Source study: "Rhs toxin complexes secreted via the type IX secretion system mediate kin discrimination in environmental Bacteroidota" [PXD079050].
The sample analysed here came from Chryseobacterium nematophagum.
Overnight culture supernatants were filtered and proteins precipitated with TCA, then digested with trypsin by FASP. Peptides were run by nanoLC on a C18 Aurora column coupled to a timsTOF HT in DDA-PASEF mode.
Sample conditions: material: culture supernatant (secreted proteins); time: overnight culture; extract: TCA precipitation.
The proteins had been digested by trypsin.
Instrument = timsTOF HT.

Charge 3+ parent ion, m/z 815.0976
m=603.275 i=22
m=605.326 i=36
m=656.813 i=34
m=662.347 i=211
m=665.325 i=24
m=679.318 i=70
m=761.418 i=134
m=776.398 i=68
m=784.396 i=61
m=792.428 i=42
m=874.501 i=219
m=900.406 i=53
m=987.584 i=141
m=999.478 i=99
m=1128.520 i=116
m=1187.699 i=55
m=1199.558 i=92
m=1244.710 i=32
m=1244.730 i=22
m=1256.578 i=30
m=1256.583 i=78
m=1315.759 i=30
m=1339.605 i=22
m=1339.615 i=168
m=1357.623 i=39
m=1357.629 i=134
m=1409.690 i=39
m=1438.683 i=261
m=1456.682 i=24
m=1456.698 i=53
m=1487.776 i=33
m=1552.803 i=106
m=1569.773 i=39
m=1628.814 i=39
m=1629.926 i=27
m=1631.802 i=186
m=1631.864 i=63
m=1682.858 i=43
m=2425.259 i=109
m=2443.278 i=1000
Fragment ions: 605.326 y5, 662.347 y6 +G, 761.418 y7 +V, 874.501 y8 +L, 987.584 y9 +I, 1187.699 y11 +TV, 1244.730 y12 +G, 1315.759 y13 +A, 603.275 b5, 900.406 b8 +PEA, 999.478 b9 +V, 1128.520 b10 +E, 1199.558 b11 +A, 1256.578 b12 +G, 1357.623 b13 +T, 679.318 b13^2+, 1456.698 b14 +V, 1569.773 b15 +I, 1682.858 b16 +L, 1339.615 b13-H2O, 1438.683 b14-H2O, 2443.278 p
Top hit: DTTERPEAVEAGTVILVGTDKNK
How sure: 99%
Other possibilities: none
Elemental formula: C103H175N29O39 | Error: +4.4 ppm | Explained intensity: 72% | Cleavages seen: 12 of 22